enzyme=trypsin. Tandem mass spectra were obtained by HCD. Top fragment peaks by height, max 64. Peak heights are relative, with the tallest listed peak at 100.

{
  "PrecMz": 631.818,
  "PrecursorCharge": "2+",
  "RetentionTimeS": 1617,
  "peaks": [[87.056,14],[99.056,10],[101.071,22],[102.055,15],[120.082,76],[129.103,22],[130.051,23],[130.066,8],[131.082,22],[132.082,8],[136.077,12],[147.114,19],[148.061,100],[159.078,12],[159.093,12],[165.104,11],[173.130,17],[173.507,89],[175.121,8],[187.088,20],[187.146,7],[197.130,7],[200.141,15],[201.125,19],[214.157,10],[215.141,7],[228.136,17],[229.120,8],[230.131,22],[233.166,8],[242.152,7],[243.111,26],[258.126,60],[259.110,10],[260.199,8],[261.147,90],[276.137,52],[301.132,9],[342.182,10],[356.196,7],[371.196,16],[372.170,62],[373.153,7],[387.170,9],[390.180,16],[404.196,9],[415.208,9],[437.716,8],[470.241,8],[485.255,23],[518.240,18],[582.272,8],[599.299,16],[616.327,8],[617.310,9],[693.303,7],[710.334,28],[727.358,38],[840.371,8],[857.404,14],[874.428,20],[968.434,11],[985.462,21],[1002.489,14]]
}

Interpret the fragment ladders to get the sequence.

In neutral form, the 2+ precursor at m/z 631.818 has a mass of 1261.621 Da.

b series, read from the N-terminus, beginning at a proton (1.007):
b2 258.126: +257.119 = a gap that could be A + W, or E + K, or E + Q
b3 372.170: +114.044 = N
b4 485.255: +113.085 = L/I
b5 599.299: +114.044 = N
b6 727.358: +128.059 = Q
b7 874.428: +147.070 = F
b8 1002.489: +128.061 = Q
Going from the last b ion to the whole peptide (MH+ minus water): 242.13 = a gap that could be E + L/I, or K + N

These steps get as far as {257.119}NLNQFQ{242.13}, leaving the gaps open. Mass does not tell L from I, so L stands for either.

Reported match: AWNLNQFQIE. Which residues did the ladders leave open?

257.119: AW, 257.116 by calculation
242.13: IE, 242.127 by calculation
Calculated mass 1261.609 Da; observed 1261.621 Da.

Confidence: confident
Fragment ions: 87.056 [Imm-N]; 101.071 [Imm-Q]; 102.055 [Imm-E]; 120.082 [Imm-F]; 130.051 [y1-H2O]; 148.061 [y1]; 159.093 [Imm-W]; 200.141 [internal-NL-CO]; 214.157 [internal-QI-CO]; 228.136 [internal-NL]; 230.131 [a2]; 242.152 [internal-QI]; 243.111 [internal-NQ]; 258.126 [b2]; 261.147 [y2]; 276.137 [internal-QF]; 301.132 [internal-WN]; 342.182 [internal-NLN]; 356.196 [internal-LNQ]; 371.196 [y3-H2O]; 372.170 [b3]; 390.180 [internal-NQF]; 404.196 [internal-QFQ]; 470.241 [internal-NLNQ]; 485.255 [b4]; 518.240 [internal-NQFQ]; 582.272 [b5-NH3]; 599.299 [b5]; 710.334 [b6-NH3]; 727.358 [b6]; 857.404 [b7-NH3]; 874.428 [b7]; 985.462 [b8-NH3]; 1002.489 [b8]